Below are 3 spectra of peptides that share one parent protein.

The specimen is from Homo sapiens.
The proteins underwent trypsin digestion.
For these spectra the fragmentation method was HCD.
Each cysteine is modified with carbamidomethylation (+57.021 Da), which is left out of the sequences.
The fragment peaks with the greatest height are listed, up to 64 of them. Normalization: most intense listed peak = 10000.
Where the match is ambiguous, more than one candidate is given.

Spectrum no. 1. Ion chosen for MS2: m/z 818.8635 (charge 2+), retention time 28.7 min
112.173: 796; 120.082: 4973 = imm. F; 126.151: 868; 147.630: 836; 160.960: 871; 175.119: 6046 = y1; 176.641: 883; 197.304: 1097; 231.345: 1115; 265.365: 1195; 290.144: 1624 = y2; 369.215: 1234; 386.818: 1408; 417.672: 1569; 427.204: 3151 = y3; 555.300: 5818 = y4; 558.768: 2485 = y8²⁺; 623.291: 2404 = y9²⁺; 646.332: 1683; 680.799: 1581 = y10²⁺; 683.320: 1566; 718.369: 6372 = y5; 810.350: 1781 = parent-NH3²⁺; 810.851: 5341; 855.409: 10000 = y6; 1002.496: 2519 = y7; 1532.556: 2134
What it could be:
1. FEDENFHYKHDR (firm, 99%)

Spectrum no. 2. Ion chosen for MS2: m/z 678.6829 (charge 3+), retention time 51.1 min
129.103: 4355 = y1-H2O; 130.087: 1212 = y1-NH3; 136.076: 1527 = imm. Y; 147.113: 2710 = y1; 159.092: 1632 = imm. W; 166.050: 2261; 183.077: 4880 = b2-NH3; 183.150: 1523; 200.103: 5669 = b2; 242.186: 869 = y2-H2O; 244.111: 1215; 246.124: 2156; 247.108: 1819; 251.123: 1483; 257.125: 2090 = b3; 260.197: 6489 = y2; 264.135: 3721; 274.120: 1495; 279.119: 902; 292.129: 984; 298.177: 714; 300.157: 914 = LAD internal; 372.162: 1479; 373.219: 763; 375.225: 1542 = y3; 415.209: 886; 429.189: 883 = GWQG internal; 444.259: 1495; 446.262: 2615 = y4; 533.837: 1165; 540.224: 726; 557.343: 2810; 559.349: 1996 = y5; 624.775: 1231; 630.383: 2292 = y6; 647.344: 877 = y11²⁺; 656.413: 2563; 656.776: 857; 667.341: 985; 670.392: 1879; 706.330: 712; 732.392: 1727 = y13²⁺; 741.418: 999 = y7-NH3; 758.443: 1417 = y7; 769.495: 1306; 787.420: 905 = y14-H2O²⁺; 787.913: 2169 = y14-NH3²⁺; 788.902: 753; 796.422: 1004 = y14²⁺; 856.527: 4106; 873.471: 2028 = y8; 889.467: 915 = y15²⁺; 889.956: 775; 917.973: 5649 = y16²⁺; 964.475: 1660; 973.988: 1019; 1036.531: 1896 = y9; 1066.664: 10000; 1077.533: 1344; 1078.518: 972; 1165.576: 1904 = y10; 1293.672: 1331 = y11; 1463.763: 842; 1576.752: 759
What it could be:
1. AQGWQGLKEYDQALADLK (firm, 99%)

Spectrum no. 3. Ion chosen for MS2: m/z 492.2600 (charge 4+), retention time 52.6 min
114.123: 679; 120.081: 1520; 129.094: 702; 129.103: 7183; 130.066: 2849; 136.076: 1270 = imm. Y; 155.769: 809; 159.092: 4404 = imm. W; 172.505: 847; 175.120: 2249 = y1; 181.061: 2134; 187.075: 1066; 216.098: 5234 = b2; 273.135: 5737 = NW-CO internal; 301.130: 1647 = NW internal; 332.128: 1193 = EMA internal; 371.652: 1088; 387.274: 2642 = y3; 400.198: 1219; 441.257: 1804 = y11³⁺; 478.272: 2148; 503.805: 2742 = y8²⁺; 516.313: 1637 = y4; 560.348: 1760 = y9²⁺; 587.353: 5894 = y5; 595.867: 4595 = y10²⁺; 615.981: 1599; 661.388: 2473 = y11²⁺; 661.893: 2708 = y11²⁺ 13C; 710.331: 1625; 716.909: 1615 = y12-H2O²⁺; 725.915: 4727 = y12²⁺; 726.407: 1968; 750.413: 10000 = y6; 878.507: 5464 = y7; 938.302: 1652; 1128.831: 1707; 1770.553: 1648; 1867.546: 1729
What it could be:
1. SQNWEMAIKKYAEVLR (firm, 99%)

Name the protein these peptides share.
Peptidyl-prolyl cis-trans isomerase D (PPID, Q08752).

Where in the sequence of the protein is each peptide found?
FEDENFHYKHDR (103-114), SQNWEMAIKKYAEVLR (236-251), AQGWQGLKEYDQALADLK (314-331).

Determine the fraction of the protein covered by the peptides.
Together they cover 46 out of 370 residues (12%).